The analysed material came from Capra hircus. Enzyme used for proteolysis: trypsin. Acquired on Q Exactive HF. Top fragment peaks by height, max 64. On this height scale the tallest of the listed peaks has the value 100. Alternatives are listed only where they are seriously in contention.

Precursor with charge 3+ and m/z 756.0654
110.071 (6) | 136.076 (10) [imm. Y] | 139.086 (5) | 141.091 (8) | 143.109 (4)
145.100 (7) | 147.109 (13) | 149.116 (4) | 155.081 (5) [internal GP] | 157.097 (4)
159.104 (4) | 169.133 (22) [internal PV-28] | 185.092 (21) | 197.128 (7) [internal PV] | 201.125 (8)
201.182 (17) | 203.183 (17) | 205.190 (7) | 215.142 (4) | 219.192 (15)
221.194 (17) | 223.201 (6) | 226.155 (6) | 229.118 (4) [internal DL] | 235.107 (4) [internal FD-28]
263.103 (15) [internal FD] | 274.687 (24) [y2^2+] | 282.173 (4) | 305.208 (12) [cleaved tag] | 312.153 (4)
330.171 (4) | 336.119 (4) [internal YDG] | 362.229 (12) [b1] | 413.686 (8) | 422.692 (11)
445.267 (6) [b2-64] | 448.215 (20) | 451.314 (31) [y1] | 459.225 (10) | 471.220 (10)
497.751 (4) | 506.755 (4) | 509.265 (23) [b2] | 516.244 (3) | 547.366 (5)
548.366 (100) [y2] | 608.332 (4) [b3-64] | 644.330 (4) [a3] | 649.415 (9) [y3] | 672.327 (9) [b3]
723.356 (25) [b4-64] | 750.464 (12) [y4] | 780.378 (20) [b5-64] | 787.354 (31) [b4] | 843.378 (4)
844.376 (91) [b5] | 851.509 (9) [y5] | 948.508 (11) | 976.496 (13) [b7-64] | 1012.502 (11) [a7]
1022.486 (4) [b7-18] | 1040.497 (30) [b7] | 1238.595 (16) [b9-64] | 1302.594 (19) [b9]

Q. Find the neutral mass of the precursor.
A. The neutral mass is 2265.174 Da, from (m/z − 1.00728) × 3.

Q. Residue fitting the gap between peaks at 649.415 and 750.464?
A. The residue matching the gap of 101.049 is threonine (T), residue mass 101.048.

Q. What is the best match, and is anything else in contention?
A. (itraq8)-GM(ox)YDGPVFDLTTTPK(itraq8)
Estimated confidence: almost certain, 99%

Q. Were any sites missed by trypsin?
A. No site was missed.

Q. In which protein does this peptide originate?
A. Dihydropyrimidinase like 3 (DPYSL3, A0A452F4M6), residues 611 to 625; number of other genes with the same peptide: 4.